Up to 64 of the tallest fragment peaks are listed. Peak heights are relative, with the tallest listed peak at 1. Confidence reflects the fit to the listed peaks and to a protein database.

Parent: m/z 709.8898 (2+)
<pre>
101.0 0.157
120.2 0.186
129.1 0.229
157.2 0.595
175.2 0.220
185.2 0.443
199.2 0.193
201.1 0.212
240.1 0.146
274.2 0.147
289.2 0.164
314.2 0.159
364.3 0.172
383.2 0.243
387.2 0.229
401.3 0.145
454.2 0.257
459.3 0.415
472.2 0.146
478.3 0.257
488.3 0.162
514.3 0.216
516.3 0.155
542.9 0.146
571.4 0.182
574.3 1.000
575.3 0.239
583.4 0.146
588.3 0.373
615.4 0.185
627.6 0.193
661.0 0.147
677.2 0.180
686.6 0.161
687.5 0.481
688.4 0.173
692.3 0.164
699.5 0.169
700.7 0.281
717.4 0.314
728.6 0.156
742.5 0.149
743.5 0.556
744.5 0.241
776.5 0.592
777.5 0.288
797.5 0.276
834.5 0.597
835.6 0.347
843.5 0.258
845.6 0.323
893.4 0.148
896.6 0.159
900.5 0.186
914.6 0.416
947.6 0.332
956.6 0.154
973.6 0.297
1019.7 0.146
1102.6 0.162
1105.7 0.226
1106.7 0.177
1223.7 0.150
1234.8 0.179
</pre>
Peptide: AIESALFLPLGC(+57.02)K, almost certain, 99%
Modified residues: carbamidomethylation on C12 | Formula: C65H107N15O18S | Precursor mass error: +0.8 ppm | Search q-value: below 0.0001 | Neutral mass: 1417.765 Da
Peak labels: 120.2 (Imm-F), 157.2 (a2), 185.2 (b2), 289.2 (y2-H2O), 314.2 (b3), 364.3 (y3), 383.2 (b4-H2O), 401.3 (b4), 454.2 (b5-H2O), 459.3 (y4-H2O), 472.2 (b5), 574.3 (y5), 575.3 (y5 iso1), 687.5 (y6), 688.4 (y6 iso1), 834.5 (y7), 835.6 (y7 iso1), 845.6 (b8), 947.6 (y8), 1105.7 (y10), 1106.7 (y10 iso1), 1234.8 (y11)

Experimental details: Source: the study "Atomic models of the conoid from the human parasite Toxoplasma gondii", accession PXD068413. Taxonomy: Toxoplasma gondii. Cryo-EM structures of the Toxoplasma gondii conoid complexes were determined and conoid proteins identified. Proteomics of isolated conoid preparations (gel-separated, pooled sections) supported protein identification; a single run is deposited. Proteolysis was carried out with trypsin. Spectrometer: Orbitrap Eclipse. Fragment tolerance: 0.5 m/z.